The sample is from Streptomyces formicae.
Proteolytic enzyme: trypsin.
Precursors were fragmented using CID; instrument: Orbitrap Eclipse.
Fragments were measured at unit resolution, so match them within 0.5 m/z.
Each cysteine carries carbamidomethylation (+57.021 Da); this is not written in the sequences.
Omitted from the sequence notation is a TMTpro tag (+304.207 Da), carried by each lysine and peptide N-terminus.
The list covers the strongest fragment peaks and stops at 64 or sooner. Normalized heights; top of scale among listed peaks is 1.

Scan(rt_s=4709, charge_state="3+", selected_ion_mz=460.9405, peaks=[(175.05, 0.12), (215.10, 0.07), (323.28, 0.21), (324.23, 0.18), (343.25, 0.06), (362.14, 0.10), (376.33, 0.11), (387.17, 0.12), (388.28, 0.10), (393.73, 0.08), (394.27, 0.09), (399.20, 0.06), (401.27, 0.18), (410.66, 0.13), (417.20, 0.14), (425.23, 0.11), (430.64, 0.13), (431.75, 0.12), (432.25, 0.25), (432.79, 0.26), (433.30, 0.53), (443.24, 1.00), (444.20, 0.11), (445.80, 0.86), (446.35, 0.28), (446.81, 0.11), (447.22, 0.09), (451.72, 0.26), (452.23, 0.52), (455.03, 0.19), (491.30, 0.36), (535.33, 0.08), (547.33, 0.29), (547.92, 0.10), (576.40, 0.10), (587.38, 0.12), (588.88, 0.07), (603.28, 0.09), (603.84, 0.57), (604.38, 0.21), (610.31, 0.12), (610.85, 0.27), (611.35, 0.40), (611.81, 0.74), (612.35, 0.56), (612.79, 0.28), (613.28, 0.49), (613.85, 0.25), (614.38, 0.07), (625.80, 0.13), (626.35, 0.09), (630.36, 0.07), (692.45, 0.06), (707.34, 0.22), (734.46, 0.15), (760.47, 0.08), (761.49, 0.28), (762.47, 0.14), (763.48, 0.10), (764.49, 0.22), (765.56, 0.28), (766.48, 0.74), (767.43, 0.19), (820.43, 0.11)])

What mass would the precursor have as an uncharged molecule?
1379.800 Da, obtained as 3 × (m/z − 1.00728).

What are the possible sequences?
ADRFWIIR
Certainty: almost certain, 99%
Other possibilities: none

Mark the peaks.
445.80 [y6++] | 603.84 [b7++] | 491.30 [b2] | 547.33 [b6++] | 401.27 [y3] | 734.46 [y5] | 175.05 [y1] | 587.38 [y4] | 376.33 [b1] | 630.36 [b3-NH3]

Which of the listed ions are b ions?
b1, b2, b6 and b7.

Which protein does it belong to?
cAMP-binding proteins-catabolite gene activator and regulatory subunit of cAMP-dependent protein kinase (KY5_7547, A0A291QM98), residues 41 to 48; it is shared, with other genes numbering 1.

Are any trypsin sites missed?
Yes: after R3 (1 in all).

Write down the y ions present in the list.
y1, y3, y4, y5 and y6.